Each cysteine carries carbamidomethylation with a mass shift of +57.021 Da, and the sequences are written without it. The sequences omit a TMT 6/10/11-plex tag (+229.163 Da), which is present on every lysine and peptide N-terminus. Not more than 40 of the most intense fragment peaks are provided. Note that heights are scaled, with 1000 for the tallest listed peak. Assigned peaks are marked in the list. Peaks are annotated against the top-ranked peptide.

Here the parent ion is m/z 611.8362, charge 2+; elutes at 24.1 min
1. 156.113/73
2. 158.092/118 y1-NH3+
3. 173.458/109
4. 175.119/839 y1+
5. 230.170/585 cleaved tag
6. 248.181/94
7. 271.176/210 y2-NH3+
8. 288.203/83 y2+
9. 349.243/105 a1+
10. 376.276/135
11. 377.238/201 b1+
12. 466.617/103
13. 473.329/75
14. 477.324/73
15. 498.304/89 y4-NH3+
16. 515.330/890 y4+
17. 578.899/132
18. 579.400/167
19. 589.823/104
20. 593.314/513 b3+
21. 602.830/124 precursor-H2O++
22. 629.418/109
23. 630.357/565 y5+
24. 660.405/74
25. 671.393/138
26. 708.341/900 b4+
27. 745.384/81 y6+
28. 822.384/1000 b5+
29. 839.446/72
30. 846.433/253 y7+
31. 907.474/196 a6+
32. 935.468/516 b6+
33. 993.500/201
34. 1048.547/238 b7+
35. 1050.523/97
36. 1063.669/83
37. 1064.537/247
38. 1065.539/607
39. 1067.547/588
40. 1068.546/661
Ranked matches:
1. FTDDNILR, very strong, 99%
Modified residues: only the fixed ones
Calculated monoisotopic mass: 1221.6556 Da
Error: +1.8 ppm
Matched intensity: 66%
Cleavages seen: 7 of 7
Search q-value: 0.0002
Source protein: Tektin-3 (TEKT3, Q9BXF9)
Residues: 303-310
Organism: Homo sapiens
Precursor neutral mass: 1221.658 Da

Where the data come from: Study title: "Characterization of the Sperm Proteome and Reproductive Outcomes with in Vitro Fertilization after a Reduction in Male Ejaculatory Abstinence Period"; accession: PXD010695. Sample: Homo sapiens. Sample conditions: material: sperm from semen; clinical group: normal. Proteins were subjected to digestion with trypsin. Peptides were fragmented with HCD and the spectra were recorded on Orbitrap Fusion.